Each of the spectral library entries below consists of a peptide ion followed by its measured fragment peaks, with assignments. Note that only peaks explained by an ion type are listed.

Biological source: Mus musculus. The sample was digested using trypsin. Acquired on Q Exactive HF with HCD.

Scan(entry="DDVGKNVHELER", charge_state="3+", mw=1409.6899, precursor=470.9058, productMz=[683.348, 546.289, 175.119, 896.460, 110.072, 782.417, 417.246, 231.061, 203.067, 541.292, 342.177, 399.236, 300.167, 528.279, 304.162, 879.432, 157.109, 448.734, 512.780, 158.093, 112.087, 287.136], rel_int=[100.0, 81.7, 61.8, 57.5, 56.7, 49.4, 49.3, 37.8, 34.5, 31.0, 24.8, 17.7, 14.9, 14.8, 10.3, 9.9, 9.3, 8.4, 6.9, 6.7, 6.7, 6.6], ion=["y5", "y4", "y1", "y7", "Imm-H", "y6", "y3", "b2", "a2", "y9++", "y5++", "y3-H2O", "int. GKN", "y4-H2O", "y2", "y7-NH3", "y1-H2O", "y7++", "y8++", "y1-NH3", "Imm-R-NH3", "y2-NH3"])
Confidence: high, 99%

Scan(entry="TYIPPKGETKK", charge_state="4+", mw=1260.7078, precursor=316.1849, productMz=[136.076, 129.103, 237.124, 562.321, 787.469, 130.087, 147.113, 394.238, 442.764, 690.416, 226.155, 641.363, 544.310, 230.150, 509.273, 376.256, 265.119, 412.220, 275.208, 195.113, 385.233, 212.140, 769.458, 323.208, 295.512, 513.268, 416.215, 610.321, 167.118, 283.177, 433.759, 247.108, 186.124], rel_int=[100.0, 86.7, 44.2, 26.0, 24.7, 24.3, 21.7, 19.4, 18.3, 13.9, 13.4, 12.1, 10.6, 10.1, 8.4, 7.7, 6.4, 6.3, 4.9, 4.7, 4.6, 4.4, 4.4, 4.1, 4.0, 3.9, 3.4, 3.1, 2.9, 2.7, 2.7, 2.6, 2.5], ion=["Imm-Y", "y1-H2O", "a2", "y5", "y7", "y1-NH3", "y1", "y7++", "y8++", "y6", "int. PK", "int. PKGETK", "y5-H2O", "int. TK", "int. PPKGE", "y3", "b2", "int. PKGE", "y2", "int. PP", "y7-H2O++", "int. TK-H2O", "y7-H2O", "int. PPK", "y8+++", "int. PKGET", "int. KGET", "int. PPKGET", "int. PP-CO", "int. PKG", "y8-H2O++", "b2-H2O", "int. KG"])
Confidence: high, 99%